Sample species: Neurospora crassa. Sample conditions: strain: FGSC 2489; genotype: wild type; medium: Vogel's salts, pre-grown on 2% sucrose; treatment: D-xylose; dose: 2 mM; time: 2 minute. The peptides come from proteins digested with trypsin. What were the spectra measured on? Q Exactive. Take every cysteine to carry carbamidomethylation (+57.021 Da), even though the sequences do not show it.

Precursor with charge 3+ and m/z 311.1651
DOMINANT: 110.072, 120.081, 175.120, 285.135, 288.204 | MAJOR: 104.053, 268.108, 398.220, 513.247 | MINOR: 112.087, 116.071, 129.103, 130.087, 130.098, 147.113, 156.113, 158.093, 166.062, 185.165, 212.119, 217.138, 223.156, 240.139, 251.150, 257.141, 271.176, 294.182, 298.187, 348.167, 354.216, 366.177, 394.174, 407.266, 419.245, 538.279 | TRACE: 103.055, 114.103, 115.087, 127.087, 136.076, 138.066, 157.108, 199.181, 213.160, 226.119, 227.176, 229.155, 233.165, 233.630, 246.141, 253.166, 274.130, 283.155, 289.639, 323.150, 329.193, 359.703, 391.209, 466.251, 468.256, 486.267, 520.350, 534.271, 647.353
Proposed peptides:
* FHLDMIR (prob. 99%)
Mods: none
Calculated monoisotopic mass: 930.4746 Da
Matched intensity: 68%
Bond coverage: 5 of 6
Protein: Uncharacterized protein (NCU02972, Q1K949)
Protein positions: 446-452
Order not fixed by the main ion series: F1-H2
Matched peaks: 104.053 is imm. M; 110.072 is imm. H; 112.087 is imm. R-NH3; 120.081 is imm. F; 157.108 is y1-H2O; 158.093 is y1-NH3; 175.120 is y1; 223.156 is internal-HL-CO; 251.150 is internal-HL; 257.141 is a2; 271.176 is y2-NH3; 285.135 is b2; 288.204 is y2; 366.177 is internal-HLD; 398.220 is b3; 419.245 is y3; 513.247 is b4; 534.271 is y4; 647.353 is y5